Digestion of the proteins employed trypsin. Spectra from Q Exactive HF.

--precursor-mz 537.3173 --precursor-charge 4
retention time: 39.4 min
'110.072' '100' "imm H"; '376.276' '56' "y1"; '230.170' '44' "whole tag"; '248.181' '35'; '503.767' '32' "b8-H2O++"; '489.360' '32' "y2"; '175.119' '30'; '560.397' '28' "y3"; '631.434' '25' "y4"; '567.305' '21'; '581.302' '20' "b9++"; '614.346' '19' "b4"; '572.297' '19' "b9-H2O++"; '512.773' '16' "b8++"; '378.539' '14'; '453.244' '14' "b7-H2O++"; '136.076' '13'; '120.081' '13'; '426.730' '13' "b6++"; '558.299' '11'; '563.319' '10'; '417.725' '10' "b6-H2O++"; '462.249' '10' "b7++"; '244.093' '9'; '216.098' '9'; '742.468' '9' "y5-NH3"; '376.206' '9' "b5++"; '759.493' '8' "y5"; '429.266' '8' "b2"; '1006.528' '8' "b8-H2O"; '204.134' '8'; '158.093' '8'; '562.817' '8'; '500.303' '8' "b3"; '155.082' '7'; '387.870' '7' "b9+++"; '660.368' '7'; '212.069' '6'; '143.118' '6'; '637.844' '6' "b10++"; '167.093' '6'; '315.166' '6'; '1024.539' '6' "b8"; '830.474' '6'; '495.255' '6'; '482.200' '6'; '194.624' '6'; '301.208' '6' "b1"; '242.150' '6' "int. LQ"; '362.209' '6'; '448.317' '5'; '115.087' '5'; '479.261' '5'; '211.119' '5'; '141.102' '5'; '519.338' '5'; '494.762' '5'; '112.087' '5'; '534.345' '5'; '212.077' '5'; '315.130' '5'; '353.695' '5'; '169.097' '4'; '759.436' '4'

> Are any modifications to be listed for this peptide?
Yes. To report: a TMT 6/10/11-plex tag on the N-terminus and a TMT 6/10/11-plex tag on K16.

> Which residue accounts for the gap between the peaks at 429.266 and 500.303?
For a gap of 71.037, the match is alanine (A), with residue mass 71.037.

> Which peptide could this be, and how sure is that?
(+229.16)-AQANHTATHLLQAALK(+229.16) (confidence 99%)

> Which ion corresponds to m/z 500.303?
m/z 500.303 is b3: the first 3 residues (AQA), charge 1+.

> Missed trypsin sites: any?
No site was missed.

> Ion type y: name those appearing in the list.
y1, y2, y3, y4 and y5.